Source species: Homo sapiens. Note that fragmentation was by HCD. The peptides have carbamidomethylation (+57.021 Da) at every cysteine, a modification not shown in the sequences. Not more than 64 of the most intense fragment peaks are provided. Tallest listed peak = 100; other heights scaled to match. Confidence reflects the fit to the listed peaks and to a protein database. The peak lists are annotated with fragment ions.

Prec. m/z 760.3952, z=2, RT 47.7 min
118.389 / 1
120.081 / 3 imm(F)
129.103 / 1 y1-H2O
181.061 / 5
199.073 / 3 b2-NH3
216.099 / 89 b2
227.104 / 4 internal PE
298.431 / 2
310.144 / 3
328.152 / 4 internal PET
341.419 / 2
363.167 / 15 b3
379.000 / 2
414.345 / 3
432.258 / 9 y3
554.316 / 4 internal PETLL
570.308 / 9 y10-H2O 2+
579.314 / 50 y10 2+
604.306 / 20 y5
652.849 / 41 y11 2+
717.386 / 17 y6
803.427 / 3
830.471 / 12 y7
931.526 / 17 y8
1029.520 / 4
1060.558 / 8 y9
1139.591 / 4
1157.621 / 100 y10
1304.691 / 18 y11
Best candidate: SQFPETLLGDREK
Certainty: confident
Modified residues: none
Chemical formula: C66H106N18O23
Theoretical neutral mass: 1518.7678 Da
Error: +5.3 ppm
Explained intensity: 94%
Species: Homo sapiens